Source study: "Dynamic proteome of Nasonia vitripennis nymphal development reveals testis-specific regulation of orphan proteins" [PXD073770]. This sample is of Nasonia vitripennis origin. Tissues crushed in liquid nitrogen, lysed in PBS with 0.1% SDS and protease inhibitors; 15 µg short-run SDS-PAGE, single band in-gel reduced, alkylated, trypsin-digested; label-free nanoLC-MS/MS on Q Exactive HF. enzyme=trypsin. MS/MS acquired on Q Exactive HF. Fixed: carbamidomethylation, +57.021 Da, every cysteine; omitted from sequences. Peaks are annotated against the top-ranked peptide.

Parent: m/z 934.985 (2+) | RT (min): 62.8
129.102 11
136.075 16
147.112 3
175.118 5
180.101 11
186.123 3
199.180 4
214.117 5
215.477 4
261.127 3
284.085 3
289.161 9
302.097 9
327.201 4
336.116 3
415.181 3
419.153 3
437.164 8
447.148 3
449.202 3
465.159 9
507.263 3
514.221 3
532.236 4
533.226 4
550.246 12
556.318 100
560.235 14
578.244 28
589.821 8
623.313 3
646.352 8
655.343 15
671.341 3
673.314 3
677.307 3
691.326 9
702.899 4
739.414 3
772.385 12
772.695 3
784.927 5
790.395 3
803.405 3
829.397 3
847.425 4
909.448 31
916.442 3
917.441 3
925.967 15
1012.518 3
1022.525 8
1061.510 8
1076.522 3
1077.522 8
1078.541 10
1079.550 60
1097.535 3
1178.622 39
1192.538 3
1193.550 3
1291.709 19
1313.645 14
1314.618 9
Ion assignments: 556.32 is y5, 1079.55 is y10, 1178.62 is y11, 909.45 is y8, 578.24 is b5, 1291.71 is y12, 136.08 is Imm-Y, 925.97 is parent-H2O++, 560.24 is b5-H2O, 1313.65 is b12, 772.39 is y7, 550.25 is a5, 465.16 is b4, 289.16 is y2, 302.10 is b3, 691.33 is b6, 1022.53 is y9, 646.35 is y12++, 589.82 is y11++, 437.16 is a4, 175.12 is y1, 214.12 is int. VN, 702.90 is y13++, 847.43 is b8, 284.09 is b3-H2O, 671.34 is y6, 449.20 is int. GDYL, 673.31 is b6-H2O, 447.15 is b4-H2O, 186.12 is int. VN-CO, 790.40 is b7, 336.12 is int. GDY, 829.40 is b8-H2O
Likeliest peptide: EGDYLIVGLHTDPAVNR
Reliability: high
Chemical formula: C82H129N23O27 | Theoretical neutral mass: 1867.9428 Da | Share of listed intensity explained: 76% | Bonds covered: 12 of 16 | Source protein: ethanolamine-phosphate cytidylyltransferase (100117898, A0A7M7G492) | Position in protein: 225-241 | Taxon: Nasonia vitripennis